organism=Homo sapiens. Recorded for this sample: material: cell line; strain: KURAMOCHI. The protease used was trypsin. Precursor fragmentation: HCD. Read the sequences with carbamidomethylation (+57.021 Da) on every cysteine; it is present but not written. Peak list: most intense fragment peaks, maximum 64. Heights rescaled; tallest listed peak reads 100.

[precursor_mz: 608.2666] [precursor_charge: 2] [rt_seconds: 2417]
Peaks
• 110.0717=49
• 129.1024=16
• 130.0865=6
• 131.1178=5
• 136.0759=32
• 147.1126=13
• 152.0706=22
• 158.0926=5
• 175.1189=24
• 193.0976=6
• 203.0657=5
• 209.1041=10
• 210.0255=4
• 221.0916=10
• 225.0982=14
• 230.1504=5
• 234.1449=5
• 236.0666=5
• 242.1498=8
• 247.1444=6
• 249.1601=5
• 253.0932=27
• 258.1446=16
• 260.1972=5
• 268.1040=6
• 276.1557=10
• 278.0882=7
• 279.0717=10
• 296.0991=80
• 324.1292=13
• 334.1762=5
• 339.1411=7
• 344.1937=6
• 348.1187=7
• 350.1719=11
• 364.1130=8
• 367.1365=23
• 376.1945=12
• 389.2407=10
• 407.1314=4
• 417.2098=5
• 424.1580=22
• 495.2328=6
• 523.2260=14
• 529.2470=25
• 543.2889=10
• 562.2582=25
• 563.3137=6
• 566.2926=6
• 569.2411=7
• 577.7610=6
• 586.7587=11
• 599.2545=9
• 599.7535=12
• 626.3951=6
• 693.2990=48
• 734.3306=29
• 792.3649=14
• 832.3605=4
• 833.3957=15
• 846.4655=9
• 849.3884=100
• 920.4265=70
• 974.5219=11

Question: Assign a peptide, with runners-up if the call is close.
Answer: (carb)-DHAGVMGESNR
Probability correct: 0.99
Alternatives: -

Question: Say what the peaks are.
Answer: 175.1189 [y1], 376.1945 [y3], 562.2582 [y5], 693.2990 [y6], 792.3649 [y7], 849.3884 [y8], 920.4265 [y9], 529.2470 [y10++], 296.0991 [b2], 367.1365 [b3], 424.1580 [b4], 523.2260 [b5], 158.0926 [y1-NH3], 832.3605 [y8-NH3], 278.0882 [b2-H2O], 268.1040 [a2], 339.1411 [a3], 495.2328 [a5], 599.2545 [p-H2O++], 599.7535 [p-NH3++], 209.1041 [HA internal], 110.0717 [imm H]